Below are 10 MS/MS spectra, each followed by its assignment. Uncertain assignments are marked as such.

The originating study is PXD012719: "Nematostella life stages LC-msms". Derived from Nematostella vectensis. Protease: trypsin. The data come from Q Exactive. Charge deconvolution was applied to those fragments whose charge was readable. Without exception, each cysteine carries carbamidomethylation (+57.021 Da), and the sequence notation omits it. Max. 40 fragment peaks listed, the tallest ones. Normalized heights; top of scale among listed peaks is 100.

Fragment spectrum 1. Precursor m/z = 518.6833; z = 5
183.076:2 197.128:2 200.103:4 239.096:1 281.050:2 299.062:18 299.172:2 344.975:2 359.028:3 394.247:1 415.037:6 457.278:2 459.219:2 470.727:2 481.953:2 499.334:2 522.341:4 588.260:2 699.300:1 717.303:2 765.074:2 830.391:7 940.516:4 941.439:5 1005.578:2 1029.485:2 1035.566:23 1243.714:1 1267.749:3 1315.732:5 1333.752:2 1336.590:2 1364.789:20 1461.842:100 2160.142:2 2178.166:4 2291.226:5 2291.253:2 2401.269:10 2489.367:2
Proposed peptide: VAQLEEGKSADPPAKKPEEKPAAAK 0.90
PTMs: none; Elemental formula: C113H189N31O38; Precursor error: -0.3 ppm; Intensity explained: 61%; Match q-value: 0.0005
Marked peaks: int(AQ) = 200.103 | b3+ = 299.172 | b4-H2O+ = 394.247 | y5+ = 457.278 | int(PPAKK) = 522.341 | y9+ = 940.516 | y12+ = 1267.749 | y13+ = 1364.789 | y14+ = 1461.842 | y21-H2O+ = 2160.142 | y21+ = 2178.166 | y22+ = 2291.226 | y23-H2O+ = 2401.269

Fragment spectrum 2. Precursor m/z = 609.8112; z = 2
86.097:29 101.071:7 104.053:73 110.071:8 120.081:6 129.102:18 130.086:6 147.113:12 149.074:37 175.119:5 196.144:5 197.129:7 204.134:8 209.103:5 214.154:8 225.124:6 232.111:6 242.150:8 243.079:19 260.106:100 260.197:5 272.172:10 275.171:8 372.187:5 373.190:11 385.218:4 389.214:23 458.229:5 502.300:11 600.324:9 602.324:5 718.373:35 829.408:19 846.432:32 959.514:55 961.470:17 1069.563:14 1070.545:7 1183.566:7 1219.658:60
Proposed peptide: MQIQSEINAGK 0.99
PTMs: none; Elemental formula: C50H87N15O18S; Precursor error: +0.3 ppm; Intensity explained: 72%; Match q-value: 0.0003
Marked peaks: immonium L/I = 86.097 | immonium Q = 101.071 | immonium M = 104.053 | y1-H2O+ = 129.102 | y1-NH3+ = 130.086 | y1+ = 147.113 | y2+ = 204.134 | int(QI-CO) = 214.154 | a2+ = 232.111 | int(QI) = 242.150 | b2-NH3+ = 243.079 | b2+ = 260.106 | y3+ = 275.171 | y4-NH3+ = 372.187 | b3+ = 373.190 | y4+ = 389.214 | y5+ = 502.300 | y7+ = 718.373 | y8-NH3+ = 829.408 | y8+ = 846.432 | y9+ = 959.514 | y10-H2O+ = 1069.563 | y10-NH3+ = 1070.545

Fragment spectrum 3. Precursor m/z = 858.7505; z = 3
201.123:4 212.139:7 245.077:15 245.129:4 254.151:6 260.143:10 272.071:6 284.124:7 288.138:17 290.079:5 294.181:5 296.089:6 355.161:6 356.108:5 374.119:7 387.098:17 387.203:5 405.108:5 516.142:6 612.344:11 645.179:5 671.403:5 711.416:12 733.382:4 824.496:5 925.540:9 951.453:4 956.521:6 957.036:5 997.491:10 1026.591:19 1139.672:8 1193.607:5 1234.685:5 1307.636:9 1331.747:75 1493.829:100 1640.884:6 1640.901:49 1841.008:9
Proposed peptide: ECDEEASIFPADALTTLVSHQLK 0.99
PTMs: only the fixed ones; Elemental formula: C111H176N28O40S; Precursor error: -0.9 ppm; Intensity explained: 64%; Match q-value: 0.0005
Marked peaks: int(SI) = 201.123 | int(DE) = 245.077 | int(FP) = 245.129 | b2-H2O+ = 272.071 | int(PAD) = 284.124 | b2+ = 290.079 | int(PADA) = 355.161 | int(DEE-H2O) = 356.108 | int(DEE) = 374.119 | b3-H2O+ = 387.098 | b3+ = 405.108 | b4-H2O+ = 516.142 | y5+ = 612.344 | b5-H2O+ = 645.179 | y6+ = 711.416 | y7+ = 824.496 | y8+ = 925.540 | y18++ = 956.521 | y9+ = 1026.591 | y10+ = 1139.672 | y14+ = 1493.829 | y15+ = 1640.901 | y17+ = 1841.008

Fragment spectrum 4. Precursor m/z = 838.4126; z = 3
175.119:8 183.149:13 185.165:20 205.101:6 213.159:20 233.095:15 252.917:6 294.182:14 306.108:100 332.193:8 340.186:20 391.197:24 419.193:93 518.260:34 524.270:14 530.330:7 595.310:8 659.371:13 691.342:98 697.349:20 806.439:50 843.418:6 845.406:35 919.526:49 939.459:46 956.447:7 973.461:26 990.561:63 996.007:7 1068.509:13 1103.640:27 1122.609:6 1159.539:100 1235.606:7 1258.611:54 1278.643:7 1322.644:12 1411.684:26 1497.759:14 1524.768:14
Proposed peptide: LVLAEFDFEGNPLETFPFDQGK 0.90
PTMs: none; Elemental formula: C118H169N25O36; Precursor error: -0.1 ppm; Intensity explained: 20%; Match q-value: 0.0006
Marked peaks: a2+ = 185.165 | b2+ = 213.159 | y3+ = 332.193 | y6+ = 691.342 | y8+ = 939.459 | y9+ = 1068.509 | b11+ = 1235.606 | y11+ = 1278.643

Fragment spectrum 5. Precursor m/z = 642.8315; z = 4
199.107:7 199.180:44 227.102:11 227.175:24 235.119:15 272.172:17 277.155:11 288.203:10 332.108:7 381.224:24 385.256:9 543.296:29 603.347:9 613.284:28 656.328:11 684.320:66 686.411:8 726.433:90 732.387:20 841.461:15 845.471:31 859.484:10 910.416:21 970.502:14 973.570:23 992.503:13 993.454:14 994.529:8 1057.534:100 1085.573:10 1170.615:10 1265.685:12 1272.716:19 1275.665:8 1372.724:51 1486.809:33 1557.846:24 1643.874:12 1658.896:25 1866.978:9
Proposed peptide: (-17.03)-QHLHGGAPETADVDALKLEVSELR 0.90
PTMs: cyclisation to pyroglutamate on the N-terminus; Elemental formula: C111H178N32O38; Precursor error: -0.4 ppm; Intensity explained: 38%; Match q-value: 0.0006
Marked peaks: y2+ = 288.203 | y5+ = 603.347 | b6+ = 613.284 | a7+ = 656.328 | b7+ = 684.320 | y6+ = 732.387 | y7+ = 845.471 | b9+ = 910.416 | y8+ = 973.570 | b10-H2O+ = 993.454 | y11+ = 1272.716 | y13+ = 1486.809 | y14+ = 1557.846 | y15+ = 1658.896 | y17-H2O+ = 1866.978

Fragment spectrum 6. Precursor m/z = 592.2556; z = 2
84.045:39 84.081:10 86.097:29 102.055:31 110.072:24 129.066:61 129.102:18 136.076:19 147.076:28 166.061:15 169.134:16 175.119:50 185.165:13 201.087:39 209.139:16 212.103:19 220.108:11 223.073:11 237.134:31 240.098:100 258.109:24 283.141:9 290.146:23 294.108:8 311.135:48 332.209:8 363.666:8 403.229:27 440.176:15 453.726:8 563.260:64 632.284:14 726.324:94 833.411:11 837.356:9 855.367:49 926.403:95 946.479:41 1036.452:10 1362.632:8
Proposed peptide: EQAEYCIDR 0.99
PTMs: only the fixed ones; Elemental formula: C48H74N14O19S; Precursor error: -0.8 ppm; Intensity explained: 67%; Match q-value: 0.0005
Marked peaks: immonium E-H2O = 84.045 | immonium L/I = 86.097 | a1+ = 102.055 | immonium Y = 136.076 | y1+ = 175.119 | int(AE) = 201.087 | b2-H2O+ = 240.098 | b2+ = 258.109 | y2+ = 290.146 | b3-H2O+ = 311.135 | y5++ = 363.666 | y3+ = 403.229 | b4-H2O+ = 440.176 | y4+ = 563.260 | y5+ = 726.324 | y6-H2O+ = 837.356 | y6+ = 855.367 | y7+ = 926.403 | y8-H2O+ = 1036.452

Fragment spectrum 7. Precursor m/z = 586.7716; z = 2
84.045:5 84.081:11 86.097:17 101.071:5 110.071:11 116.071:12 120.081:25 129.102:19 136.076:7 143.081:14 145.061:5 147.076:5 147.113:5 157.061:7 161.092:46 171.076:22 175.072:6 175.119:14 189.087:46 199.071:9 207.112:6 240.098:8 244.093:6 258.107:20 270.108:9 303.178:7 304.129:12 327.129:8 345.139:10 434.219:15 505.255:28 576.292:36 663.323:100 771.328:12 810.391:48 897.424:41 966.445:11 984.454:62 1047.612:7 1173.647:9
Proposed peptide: TSSSFSAAMQR 0.99
PTMs: none; Elemental formula: C47H77N15O18S; Precursor error: -0.4 ppm; Intensity explained: 77%; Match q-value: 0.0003
Marked peaks: immonium Q-NH3 = 84.045 | immonium Q = 101.071 | immonium F = 120.081 | int(AA) = 143.081 | int(SS-CO) = 147.076 | int(SS-H2O) = 157.061 | a2+ = 161.092 | b2-H2O+ = 171.076 | int(SS) = 175.072 | y1+ = 175.119 | b2+ = 189.087 | b3-H2O+ = 258.107 | y2+ = 303.178 | b4-H2O+ = 345.139 | y3+ = 434.219 | y4+ = 505.255 | y5+ = 576.292 | y6+ = 663.323 | y7+ = 810.391 | y8+ = 897.424 | y9-H2O+ = 966.445 | y9+ = 984.454

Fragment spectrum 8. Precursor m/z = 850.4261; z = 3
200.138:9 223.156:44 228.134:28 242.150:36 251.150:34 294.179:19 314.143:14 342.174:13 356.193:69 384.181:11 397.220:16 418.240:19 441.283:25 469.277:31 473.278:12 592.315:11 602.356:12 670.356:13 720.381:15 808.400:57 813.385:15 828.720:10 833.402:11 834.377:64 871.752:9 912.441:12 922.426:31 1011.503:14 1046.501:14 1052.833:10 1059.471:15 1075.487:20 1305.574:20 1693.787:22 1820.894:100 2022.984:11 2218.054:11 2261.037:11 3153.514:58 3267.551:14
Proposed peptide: TAVQESIPVSHVIEHPEYDDRK 0.60
Marked peaks: y3+ = 418.240 | y7+ = 922.426 | y8+ = 1059.471 | y15+ = 1820.894

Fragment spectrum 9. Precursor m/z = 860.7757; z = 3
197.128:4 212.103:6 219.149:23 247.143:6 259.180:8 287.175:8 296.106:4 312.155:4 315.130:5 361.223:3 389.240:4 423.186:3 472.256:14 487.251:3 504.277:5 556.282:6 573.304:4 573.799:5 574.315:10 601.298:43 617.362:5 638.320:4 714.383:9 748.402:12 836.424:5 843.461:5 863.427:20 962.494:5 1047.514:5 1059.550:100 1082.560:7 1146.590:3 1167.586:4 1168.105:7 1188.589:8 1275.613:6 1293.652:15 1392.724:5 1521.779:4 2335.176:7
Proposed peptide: VFGPTLVGHSSPNVEPVDMLQQTK 0.90
PTMs: none; Elemental formula: C114H182N30O36S; Precursor error: -0.0 ppm; Intensity explained: 60%; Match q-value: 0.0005
Marked peaks: int(PV) = 197.128 | int(PN) = 212.103 | a2+ = 219.149 | b2+ = 247.143 | int(PVD) = 312.155 | y4-NH3+ = 487.251 | y4+ = 504.277 | int(PVDML) = 556.282 | y5+ = 617.362 | b13-H2O++ = 638.320 | y6+ = 748.402 | y7+ = 863.427 | y8+ = 962.494 | y9+ = 1059.550 | b11+ = 1082.560 | y22++ = 1167.586 | y10+ = 1188.589 | b13+ = 1293.652 | b14+ = 1392.724 | b15+ = 1521.779

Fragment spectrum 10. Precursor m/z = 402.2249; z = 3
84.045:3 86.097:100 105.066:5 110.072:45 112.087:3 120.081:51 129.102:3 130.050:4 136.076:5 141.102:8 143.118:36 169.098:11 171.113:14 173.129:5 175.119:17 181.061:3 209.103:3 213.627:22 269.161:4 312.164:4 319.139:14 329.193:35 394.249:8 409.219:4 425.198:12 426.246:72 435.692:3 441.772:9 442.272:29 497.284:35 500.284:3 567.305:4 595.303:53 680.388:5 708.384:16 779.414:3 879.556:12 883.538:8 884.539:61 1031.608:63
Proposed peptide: HMGVLGIAPPGR 0.99
PTMs: none; Elemental formula: C53H89N17O13S; Precursor error: -1.5 ppm; Intensity explained: 62%; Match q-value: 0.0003
Marked peaks: immonium L/I = 86.097 | immonium H = 110.072 | immonium R-NH3 = 112.087 | int(AP-CO) = 141.102 | int(LG-CO) = 143.118 | int(AP) = 169.098 | int(LG) = 171.113 | y1+ = 175.119 | y4++ = 213.627 | y3-NH3+ = 312.164 | y3+ = 329.193 | y4-NH3+ = 409.219 | b4+ = 425.198 | y4+ = 426.246 | y5+ = 497.284 | a6+ = 567.305 | b6+ = 595.303 | a7+ = 680.388 | b7+ = 708.384